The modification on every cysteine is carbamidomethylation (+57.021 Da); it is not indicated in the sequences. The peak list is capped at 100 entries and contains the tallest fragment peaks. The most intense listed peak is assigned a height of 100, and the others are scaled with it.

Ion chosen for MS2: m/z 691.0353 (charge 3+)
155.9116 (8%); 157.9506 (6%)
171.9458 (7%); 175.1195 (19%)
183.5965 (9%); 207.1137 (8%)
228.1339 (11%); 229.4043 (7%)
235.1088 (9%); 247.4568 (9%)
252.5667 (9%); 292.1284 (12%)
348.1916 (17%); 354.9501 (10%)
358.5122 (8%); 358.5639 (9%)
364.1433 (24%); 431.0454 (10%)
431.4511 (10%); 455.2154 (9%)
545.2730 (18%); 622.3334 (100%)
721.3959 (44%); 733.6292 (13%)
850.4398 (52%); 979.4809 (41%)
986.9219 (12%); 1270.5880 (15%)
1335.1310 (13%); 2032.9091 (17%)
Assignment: GGLLSFLLYQEEVGQYVR - fairly confident
Elemental formula: C96H147N23O28
Calculated mass: 2070.0786 Da
Precursor error: +2.6 ppm
Backbone bonds with an ion: 7 of 17
Order taken from the database: G1-L3, L4-L8, Y9-Q10, G14-V17
Annotated peaks:
175.1195: y1
207.1137: internal SF-CO
228.1339: b3
235.1088: internal SF
292.1284: internal YQ
348.1916: internal LSF
545.2730: y9-H2O(2+)
622.3334: y5
721.3959: y6
850.4398: y7
979.4809: y8
1270.5880: y10

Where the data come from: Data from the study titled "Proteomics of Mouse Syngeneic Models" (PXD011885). The sample is from Mus musculus. The sample: strain: EMT6; tumor type: breast cancer; extract: membrane-enriched fraction. Protein digestion was performed with trypsin. The spectra come from Q Exactive, and fragmentation was by HCD.